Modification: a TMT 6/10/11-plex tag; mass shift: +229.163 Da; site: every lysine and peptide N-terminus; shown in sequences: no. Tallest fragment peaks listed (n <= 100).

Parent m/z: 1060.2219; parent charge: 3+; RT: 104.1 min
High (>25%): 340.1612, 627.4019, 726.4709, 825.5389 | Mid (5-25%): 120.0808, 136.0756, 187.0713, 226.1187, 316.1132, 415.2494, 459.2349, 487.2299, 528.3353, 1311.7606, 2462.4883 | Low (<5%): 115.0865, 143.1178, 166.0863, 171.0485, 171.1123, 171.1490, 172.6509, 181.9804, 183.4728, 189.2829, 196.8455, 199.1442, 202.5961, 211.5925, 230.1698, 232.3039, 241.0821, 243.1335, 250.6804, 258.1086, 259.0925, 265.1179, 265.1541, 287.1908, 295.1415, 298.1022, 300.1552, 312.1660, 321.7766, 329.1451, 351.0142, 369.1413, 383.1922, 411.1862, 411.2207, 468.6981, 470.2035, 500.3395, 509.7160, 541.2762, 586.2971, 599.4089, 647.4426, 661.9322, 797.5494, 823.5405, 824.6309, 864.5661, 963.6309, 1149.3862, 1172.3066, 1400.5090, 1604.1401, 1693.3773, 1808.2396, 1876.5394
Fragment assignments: 166.0863 = y1 | 265.1541 = y2 | 287.1908 = b1 | 415.2494 = b2 | 528.3353 = b3 | 627.4019 = b4 | 726.4709 = b5 | 825.5389 = b6 | 1311.7606 = b10 | 500.3395 = a3 | 599.4089 = a4 | 797.5494 = a6 | 143.1178 = internal VA-CO | 171.1123 = internal VA | 171.1490 = internal VV-CO | 187.0713 = internal GE | 199.1442 = internal VV | 226.1187 = internal PQ | 241.0821 = internal EE-H2O | 243.1335 = internal LE | 258.1086 = internal EQ | 259.0925 = internal EE | 298.1022 = internal GEE-H2O | 300.1552 = internal VAE | 316.1132 = internal GEE | 329.1451 = internal AEQ | 340.1612 = internal PQN | 487.2299 = internal PQNF | 586.2971 = internal PQNFV | 120.0808 = Imm-F | 136.0756 = Imm-Y | 230.1698 = whole tag
Candidate: GQLVVVPQNFVVAEQAGEEEGLEYVVF 90%
Chemical formula: C143[13C]4H225N32[15N]O45
Monoisotopic mass: 3177.6437 Da
Error: +0.1 ppm
Intensity explained: 77%
Backbone bonds with an ion: 9 of 26
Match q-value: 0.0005
Order not shown by the fragments: P7-F10, V11-V25

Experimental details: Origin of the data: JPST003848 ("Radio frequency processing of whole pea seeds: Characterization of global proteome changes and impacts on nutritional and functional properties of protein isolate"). The origin of the sample is Lathyrus oleraceus subsp. oleraceus. Sample details: material: seed protein isolate. Protease: trypsin. Acquired on Q Exactive.